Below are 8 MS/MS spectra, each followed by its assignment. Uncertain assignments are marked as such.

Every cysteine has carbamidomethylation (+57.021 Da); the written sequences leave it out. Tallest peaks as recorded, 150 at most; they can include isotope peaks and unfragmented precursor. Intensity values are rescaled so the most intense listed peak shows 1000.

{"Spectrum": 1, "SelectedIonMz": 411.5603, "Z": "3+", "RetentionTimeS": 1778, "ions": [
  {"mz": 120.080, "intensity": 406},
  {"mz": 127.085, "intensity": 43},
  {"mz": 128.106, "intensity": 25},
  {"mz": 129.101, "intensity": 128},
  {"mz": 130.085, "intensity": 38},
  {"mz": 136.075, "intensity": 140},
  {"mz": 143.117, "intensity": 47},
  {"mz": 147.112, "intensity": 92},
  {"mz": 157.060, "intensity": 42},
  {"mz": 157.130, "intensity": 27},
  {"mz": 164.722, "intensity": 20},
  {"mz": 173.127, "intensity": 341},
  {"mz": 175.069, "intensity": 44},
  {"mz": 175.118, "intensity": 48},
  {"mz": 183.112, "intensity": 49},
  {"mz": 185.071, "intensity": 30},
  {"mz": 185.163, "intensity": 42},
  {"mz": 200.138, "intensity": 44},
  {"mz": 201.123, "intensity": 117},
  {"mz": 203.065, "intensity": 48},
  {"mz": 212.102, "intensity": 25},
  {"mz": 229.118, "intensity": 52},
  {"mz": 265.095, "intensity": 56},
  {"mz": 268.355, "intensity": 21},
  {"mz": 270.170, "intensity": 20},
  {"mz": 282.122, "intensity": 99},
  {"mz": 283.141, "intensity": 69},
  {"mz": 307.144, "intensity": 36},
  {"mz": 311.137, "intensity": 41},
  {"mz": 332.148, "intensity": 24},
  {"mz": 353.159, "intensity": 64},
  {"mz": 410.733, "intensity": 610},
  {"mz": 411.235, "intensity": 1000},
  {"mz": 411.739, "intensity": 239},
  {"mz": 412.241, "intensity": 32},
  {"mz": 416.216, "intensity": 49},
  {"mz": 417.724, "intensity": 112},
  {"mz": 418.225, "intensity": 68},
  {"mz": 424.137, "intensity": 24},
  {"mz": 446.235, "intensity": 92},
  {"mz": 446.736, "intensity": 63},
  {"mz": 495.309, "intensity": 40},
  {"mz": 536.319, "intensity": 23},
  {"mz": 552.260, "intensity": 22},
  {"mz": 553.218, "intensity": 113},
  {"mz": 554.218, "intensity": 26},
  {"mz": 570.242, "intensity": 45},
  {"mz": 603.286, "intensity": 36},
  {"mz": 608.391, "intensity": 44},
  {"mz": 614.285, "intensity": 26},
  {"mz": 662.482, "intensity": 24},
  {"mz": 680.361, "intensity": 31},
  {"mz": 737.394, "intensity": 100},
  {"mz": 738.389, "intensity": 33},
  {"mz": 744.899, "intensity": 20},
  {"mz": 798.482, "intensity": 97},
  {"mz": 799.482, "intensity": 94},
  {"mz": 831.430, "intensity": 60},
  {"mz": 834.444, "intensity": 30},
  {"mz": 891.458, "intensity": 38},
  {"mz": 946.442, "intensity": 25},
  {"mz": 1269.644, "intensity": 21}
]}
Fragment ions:
ion	m/z
imm F	120.08
y1-H2O	129.10
y1-NH3	130.09
y1	147.11
a2	201.12
internal-GPG	212.10
b2	229.12
y9++	417.72
y9++ 13C	418.23
y10++	446.24
y10++ 13C	446.74
y5	536.32
y7	680.36
y8	737.39
y9	834.44
y10	891.46
Proposed peptides:
* LDLGPGGSFGGKK, probable, 95%

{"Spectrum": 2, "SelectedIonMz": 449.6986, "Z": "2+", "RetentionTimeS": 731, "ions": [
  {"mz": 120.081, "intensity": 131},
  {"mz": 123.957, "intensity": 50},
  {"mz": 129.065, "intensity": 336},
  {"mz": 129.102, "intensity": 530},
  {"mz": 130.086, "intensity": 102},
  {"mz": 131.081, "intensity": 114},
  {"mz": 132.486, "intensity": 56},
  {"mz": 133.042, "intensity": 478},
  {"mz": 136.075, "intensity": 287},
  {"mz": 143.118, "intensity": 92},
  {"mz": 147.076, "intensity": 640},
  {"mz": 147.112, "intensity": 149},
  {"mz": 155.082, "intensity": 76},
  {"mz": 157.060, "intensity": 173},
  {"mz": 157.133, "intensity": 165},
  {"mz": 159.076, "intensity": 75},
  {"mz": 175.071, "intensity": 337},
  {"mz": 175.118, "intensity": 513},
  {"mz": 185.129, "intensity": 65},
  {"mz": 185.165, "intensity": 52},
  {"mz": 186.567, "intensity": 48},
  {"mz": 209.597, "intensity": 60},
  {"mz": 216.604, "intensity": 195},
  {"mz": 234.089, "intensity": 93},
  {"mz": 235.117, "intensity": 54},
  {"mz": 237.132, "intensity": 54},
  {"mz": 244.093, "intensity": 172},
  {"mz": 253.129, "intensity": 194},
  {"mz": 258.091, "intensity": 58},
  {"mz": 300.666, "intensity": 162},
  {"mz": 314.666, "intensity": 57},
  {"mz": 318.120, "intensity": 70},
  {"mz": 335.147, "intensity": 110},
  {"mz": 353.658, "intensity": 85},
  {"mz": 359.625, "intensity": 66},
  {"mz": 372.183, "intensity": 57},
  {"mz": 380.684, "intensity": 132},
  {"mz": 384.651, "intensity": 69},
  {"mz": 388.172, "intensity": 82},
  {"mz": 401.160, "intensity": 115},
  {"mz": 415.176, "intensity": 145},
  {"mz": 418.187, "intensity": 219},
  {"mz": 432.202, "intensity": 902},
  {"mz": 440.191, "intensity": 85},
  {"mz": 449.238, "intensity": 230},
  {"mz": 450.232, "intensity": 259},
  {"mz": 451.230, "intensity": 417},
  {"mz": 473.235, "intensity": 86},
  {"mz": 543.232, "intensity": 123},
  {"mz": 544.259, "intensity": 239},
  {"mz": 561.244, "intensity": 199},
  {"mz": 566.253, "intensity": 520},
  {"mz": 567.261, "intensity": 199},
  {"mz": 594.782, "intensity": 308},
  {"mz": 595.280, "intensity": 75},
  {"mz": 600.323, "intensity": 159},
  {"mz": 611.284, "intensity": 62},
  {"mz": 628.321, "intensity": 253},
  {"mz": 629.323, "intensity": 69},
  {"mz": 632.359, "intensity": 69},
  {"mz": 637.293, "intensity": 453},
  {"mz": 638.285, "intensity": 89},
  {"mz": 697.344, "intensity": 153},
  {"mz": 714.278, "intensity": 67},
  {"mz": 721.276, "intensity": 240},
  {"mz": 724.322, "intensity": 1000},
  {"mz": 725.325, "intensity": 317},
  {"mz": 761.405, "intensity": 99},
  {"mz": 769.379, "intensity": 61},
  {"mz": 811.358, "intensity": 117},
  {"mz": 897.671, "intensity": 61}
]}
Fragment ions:
ion	m/z
imm F	120.08
a2	147.08
b2-H2O	157.06
b2	175.07
y1	175.12
b3-H2O	244.09
y6-H2O++	353.66
y4	566.25
y4 13C	567.26
y5	637.29
y6	724.32
y6 13C	725.33
y7	811.36
Proposed peptides:
* SSSADFER, probable, 90%

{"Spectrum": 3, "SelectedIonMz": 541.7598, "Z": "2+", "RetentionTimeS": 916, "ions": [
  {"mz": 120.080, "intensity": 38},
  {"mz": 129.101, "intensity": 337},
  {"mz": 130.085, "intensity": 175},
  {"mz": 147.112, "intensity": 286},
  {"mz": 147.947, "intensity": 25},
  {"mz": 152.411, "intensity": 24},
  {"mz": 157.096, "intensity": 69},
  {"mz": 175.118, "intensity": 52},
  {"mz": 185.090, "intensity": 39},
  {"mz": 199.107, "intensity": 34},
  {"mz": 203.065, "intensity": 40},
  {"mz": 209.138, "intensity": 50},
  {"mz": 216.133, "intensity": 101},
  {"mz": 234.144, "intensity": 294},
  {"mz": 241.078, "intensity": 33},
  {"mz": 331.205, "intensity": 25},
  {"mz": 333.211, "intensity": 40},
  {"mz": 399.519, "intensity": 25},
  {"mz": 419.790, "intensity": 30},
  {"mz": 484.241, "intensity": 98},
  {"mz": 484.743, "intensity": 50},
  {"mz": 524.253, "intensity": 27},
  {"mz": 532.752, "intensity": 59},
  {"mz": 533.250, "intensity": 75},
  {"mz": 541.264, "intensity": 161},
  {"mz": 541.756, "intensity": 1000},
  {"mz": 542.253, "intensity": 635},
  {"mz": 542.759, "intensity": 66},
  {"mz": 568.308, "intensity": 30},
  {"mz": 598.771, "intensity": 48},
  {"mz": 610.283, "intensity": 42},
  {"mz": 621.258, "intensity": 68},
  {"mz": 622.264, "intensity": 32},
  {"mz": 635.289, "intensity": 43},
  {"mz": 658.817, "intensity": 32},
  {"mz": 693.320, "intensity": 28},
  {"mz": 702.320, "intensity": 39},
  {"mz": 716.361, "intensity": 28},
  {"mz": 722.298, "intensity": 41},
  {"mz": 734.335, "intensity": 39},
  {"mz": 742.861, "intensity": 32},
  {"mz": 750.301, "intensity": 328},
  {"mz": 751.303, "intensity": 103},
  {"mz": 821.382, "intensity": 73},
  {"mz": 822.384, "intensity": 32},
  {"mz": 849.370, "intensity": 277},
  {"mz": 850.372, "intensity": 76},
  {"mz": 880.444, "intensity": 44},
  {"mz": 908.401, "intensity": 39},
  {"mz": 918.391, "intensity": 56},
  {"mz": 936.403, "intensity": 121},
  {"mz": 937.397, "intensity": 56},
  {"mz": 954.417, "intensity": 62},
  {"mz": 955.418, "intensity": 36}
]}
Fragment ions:
ion	m/z
imm F	120.08
y1-H2O	129.10
y1-NH3	130.09
y1	147.11
b2	203.07
y2-H2O	216.13
y2	234.14
y3	333.21
y8++	484.24
y8++ 13C	484.74
precursor-H2O++	532.75
precursor-H2O++ 13C	533.25
precursor++	541.76
precursor++ 13C	542.25
precursor++ 13C2	542.76
b5	621.26
b5 13C	622.26
y6-NH3	716.36
b6	750.30
b6 13C	751.30
b7	849.37
b7 13C	850.37
y7	880.44
a8	908.40
b8-H2O	918.39
b8	936.40
Proposed peptides:
* DSFRDEVSK, probable, 90%

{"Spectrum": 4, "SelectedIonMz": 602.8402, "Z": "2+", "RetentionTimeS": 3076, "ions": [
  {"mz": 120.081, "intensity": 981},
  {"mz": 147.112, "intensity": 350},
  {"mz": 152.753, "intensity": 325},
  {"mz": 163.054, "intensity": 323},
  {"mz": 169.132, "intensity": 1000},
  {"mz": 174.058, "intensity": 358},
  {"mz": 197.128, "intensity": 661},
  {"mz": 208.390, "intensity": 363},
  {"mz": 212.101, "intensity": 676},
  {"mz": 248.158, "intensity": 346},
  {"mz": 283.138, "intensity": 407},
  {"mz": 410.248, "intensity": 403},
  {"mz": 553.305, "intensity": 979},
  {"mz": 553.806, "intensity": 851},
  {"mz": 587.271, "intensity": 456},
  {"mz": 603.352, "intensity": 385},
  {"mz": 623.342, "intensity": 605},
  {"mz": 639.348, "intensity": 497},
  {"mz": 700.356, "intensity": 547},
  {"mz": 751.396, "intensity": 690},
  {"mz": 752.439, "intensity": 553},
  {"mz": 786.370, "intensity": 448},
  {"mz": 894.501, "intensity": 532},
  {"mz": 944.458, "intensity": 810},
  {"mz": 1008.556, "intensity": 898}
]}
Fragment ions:
ion	m/z
imm F	120.08
y1	147.11
a2	169.13
b2	197.13
internal-PN	212.10
internal-PNA	283.14
y10++	553.31
y10++ 13C	553.81
y5	639.35
y6	752.44
y8	894.50
y9	1008.56
Proposed peptides:
* VPNAAIFTIMK, probable, 95%

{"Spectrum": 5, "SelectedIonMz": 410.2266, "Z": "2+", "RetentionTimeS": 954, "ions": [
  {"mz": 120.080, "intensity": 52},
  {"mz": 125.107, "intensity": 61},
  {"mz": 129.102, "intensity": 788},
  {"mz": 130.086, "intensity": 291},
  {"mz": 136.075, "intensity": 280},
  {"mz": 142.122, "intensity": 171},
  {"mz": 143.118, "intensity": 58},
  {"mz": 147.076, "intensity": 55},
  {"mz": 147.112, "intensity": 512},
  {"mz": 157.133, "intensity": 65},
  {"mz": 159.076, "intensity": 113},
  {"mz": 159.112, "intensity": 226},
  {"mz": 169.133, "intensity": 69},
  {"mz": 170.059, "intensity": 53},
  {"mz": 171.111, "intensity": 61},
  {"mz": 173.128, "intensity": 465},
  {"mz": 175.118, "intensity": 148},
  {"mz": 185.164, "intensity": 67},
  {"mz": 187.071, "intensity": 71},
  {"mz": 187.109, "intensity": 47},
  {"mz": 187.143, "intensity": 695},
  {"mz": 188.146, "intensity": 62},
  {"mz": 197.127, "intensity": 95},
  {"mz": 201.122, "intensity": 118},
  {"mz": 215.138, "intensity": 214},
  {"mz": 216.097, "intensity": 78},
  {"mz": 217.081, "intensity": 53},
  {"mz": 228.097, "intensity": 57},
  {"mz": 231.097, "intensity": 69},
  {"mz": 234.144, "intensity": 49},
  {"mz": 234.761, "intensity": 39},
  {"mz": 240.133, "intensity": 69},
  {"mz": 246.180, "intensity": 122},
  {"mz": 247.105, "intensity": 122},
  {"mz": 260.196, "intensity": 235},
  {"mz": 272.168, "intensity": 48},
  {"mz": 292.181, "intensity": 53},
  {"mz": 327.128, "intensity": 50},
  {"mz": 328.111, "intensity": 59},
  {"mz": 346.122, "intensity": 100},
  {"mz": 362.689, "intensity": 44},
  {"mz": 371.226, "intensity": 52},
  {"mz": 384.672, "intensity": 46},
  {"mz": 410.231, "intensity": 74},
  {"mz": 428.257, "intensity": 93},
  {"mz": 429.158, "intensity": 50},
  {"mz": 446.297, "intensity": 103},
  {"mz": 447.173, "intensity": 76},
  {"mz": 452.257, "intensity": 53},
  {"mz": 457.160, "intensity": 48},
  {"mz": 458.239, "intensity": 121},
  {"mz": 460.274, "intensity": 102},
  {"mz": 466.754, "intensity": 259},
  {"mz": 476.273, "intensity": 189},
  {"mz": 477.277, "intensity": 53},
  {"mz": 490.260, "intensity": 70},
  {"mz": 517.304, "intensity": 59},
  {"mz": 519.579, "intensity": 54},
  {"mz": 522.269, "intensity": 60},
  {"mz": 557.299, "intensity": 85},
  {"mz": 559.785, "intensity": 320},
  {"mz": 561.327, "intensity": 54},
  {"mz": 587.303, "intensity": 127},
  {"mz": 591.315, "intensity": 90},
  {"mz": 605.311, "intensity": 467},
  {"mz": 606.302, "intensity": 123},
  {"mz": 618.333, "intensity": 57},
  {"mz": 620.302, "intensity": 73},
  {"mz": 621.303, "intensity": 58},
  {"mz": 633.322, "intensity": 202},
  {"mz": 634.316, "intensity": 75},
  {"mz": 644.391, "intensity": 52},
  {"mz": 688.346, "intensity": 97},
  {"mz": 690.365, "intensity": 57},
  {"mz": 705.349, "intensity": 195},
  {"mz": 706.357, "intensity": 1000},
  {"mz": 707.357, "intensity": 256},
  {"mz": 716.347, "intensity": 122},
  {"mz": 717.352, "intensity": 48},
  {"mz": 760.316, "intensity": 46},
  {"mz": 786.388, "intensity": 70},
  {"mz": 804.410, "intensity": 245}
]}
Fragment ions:
ion	m/z
y1-H2O	129.10
y1-NH3	130.09
y1	147.11
a2	187.14
a2 13C	188.15
b2-H2O	197.13
b2	215.14
y2	260.20
internal-ESE-H2O	328.11
internal-ESE	346.12
y3-H2O	371.23
internal-TESE	447.17
y4	476.27
y4 13C	477.28
y5-H2O	587.30
y5	605.31
y6-H2O	688.35
y6	706.36
y6 13C	707.36
Proposed peptides:
* LTESEIK, uncertain, 60%
* LTESELK, outside chance, 25%
The sequence fits with Ile and with Leu.

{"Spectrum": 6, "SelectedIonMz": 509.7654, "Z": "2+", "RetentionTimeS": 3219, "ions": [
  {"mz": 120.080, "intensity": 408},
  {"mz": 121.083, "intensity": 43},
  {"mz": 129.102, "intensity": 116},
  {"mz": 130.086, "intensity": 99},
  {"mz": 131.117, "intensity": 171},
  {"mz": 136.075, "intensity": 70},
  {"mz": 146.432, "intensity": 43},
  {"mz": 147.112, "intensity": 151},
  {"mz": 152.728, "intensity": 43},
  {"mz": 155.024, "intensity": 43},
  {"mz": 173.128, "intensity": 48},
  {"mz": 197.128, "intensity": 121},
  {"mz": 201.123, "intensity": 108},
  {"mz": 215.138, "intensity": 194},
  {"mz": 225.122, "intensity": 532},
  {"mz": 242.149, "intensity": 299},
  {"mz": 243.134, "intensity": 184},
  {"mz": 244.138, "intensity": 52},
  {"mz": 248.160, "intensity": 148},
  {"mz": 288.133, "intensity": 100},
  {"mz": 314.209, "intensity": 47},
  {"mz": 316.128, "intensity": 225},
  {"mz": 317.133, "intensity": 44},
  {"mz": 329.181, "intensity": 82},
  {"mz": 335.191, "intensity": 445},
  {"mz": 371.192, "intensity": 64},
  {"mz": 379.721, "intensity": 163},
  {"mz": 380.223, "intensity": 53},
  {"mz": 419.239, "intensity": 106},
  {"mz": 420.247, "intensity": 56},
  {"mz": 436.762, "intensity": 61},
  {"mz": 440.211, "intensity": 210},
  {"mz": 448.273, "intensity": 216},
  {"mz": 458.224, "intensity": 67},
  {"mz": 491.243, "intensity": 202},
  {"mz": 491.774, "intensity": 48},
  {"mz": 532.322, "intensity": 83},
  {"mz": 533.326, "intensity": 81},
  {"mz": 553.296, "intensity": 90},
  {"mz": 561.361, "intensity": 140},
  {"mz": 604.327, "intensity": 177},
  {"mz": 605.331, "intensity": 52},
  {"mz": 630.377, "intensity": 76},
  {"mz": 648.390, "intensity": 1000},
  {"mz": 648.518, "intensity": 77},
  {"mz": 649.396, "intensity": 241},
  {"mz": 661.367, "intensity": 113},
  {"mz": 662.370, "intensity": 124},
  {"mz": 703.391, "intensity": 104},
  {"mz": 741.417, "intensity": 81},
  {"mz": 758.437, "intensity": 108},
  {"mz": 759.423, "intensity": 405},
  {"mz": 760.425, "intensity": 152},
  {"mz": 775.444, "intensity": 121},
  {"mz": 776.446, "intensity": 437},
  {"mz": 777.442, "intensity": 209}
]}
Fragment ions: nothing assigned
Proposed peptides: unassigned

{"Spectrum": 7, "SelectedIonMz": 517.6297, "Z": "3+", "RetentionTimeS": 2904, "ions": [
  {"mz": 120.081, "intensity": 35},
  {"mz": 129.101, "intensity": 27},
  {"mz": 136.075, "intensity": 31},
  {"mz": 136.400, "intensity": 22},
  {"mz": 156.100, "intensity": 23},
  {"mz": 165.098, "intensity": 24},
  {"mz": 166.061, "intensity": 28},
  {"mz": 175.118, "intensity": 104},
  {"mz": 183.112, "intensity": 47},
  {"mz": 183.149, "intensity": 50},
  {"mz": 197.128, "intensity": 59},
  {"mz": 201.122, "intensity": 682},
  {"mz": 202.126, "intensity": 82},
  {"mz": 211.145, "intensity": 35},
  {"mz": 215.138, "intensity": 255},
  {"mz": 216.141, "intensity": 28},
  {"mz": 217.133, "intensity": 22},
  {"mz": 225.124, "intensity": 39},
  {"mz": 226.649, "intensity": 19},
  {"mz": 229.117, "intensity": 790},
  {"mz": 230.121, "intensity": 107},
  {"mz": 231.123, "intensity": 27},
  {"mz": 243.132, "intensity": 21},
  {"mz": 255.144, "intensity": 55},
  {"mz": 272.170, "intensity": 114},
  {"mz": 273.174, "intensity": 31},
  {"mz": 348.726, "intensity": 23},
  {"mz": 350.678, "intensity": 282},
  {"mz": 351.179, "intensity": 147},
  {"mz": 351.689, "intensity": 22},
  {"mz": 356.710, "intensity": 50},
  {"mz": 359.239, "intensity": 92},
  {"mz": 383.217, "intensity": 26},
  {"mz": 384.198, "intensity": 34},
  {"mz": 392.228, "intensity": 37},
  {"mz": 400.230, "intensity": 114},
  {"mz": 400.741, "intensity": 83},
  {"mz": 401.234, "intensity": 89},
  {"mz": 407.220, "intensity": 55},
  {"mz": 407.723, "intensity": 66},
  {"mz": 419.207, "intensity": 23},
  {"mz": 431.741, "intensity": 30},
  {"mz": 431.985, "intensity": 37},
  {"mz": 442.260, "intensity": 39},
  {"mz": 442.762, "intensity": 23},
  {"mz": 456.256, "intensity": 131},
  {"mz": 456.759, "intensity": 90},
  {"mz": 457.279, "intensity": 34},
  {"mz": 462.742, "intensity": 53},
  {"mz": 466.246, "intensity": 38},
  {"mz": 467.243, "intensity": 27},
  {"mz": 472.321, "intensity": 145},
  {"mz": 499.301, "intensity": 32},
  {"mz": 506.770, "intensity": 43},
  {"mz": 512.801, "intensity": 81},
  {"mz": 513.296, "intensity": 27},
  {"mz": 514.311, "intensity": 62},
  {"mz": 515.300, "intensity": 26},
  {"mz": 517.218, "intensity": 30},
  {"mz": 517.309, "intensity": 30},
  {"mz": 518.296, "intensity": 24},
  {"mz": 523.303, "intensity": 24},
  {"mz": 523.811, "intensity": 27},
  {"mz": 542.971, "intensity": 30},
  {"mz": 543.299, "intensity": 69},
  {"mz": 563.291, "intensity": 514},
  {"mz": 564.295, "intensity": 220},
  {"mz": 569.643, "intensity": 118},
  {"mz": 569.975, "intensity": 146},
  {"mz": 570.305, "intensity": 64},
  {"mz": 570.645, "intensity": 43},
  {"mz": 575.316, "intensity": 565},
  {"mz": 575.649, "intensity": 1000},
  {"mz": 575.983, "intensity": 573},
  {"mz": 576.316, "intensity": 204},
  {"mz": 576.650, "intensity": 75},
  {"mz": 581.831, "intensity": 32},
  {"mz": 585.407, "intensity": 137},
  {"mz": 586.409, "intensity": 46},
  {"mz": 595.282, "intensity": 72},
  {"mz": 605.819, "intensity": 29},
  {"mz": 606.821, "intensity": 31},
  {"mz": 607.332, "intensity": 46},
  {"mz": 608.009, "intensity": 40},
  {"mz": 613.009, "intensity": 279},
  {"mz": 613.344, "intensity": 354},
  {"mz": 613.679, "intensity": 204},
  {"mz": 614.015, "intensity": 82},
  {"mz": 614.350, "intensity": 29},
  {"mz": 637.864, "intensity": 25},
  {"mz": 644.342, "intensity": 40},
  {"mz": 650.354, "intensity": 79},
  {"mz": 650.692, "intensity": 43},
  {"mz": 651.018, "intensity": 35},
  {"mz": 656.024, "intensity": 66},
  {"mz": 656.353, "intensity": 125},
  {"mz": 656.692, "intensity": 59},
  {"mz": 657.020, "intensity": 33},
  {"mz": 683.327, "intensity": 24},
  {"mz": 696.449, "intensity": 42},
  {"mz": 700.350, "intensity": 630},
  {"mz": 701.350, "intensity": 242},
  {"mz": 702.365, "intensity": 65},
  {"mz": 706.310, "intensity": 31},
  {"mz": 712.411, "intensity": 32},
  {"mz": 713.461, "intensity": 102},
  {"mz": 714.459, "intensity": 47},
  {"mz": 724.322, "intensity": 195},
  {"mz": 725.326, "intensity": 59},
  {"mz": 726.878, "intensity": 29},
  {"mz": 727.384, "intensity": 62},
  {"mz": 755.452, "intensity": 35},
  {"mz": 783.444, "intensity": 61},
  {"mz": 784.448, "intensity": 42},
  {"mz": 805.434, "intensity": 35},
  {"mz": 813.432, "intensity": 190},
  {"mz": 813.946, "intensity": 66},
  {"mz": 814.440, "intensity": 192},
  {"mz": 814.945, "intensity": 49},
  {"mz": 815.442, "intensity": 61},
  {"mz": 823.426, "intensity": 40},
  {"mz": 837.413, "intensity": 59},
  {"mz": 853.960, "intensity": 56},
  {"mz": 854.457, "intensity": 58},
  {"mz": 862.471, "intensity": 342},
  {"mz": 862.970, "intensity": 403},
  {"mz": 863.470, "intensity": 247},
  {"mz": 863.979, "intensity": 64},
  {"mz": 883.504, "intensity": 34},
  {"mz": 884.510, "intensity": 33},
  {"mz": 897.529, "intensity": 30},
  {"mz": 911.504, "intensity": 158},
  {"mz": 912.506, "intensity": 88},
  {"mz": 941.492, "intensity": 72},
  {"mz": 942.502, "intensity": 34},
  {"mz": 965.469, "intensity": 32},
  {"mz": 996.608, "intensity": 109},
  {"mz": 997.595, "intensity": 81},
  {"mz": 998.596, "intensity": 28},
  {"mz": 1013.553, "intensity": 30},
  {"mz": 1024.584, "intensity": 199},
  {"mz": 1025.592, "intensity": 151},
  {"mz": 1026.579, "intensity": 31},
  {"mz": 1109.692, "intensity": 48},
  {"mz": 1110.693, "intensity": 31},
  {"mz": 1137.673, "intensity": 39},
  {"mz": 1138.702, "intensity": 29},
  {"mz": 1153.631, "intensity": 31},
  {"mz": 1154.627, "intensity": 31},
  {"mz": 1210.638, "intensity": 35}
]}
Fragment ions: nothing assigned
Proposed peptides: unidentified

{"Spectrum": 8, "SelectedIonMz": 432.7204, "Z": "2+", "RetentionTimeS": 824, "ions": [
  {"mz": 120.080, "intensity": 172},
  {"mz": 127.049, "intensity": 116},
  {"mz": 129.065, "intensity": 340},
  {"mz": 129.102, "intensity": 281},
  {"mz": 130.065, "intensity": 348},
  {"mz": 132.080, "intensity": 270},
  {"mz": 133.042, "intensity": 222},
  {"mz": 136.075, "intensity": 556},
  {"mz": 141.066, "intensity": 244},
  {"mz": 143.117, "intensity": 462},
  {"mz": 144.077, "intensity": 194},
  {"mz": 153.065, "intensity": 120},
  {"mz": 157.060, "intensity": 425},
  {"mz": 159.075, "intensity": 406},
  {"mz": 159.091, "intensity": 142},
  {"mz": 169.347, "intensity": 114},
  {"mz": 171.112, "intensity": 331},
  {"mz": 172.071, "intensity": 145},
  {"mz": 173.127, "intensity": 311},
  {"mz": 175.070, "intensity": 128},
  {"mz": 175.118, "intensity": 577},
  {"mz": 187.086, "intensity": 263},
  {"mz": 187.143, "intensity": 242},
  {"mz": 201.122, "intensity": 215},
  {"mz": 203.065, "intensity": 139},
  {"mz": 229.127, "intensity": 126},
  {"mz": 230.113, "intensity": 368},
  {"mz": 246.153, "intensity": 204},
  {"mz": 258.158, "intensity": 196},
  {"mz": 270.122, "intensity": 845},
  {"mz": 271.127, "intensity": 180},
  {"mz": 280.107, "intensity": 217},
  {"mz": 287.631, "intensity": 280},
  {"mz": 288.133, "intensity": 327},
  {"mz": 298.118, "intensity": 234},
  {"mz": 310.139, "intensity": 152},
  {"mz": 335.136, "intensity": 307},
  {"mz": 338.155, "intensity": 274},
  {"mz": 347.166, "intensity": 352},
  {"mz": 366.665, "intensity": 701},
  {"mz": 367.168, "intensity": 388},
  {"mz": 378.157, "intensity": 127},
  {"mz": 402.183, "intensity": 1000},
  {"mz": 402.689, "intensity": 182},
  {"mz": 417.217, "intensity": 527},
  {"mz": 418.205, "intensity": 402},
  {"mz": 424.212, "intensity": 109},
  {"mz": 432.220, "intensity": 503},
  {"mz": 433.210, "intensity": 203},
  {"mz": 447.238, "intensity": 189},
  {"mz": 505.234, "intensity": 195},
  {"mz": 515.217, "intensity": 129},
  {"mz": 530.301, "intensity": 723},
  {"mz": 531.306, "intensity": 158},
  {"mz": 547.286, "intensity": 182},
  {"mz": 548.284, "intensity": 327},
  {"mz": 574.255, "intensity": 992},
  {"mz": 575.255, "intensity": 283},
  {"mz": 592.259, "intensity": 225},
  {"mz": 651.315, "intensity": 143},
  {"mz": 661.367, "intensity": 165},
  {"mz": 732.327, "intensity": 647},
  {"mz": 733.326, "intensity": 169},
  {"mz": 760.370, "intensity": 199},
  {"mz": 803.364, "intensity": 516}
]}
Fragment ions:
ion	m/z
imm Y	136.08
a2	144.08
b2	172.07
y1	175.12
y2-NH3	229.13
y2	246.15
b3	335.14
y4	417.22
precursor-NH3++	424.21
b5	505.23
y5	530.30
y5 13C	531.31
Proposed peptides:
* NGYIGNAR, probable, 85%

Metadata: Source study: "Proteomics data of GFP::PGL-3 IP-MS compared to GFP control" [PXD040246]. Species of origin: Caenorhabditis elegans. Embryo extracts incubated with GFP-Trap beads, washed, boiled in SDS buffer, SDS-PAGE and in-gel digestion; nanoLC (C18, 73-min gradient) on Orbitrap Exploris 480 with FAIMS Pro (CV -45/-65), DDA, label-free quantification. Sample details: material: embryos; treatment: heat stress (26 °C); extract: GFP-Trap immunoprecipitation. Digestion of the proteins employed trypsin. Instrument: Orbitrap Exploris 480; fragmentation: HCD.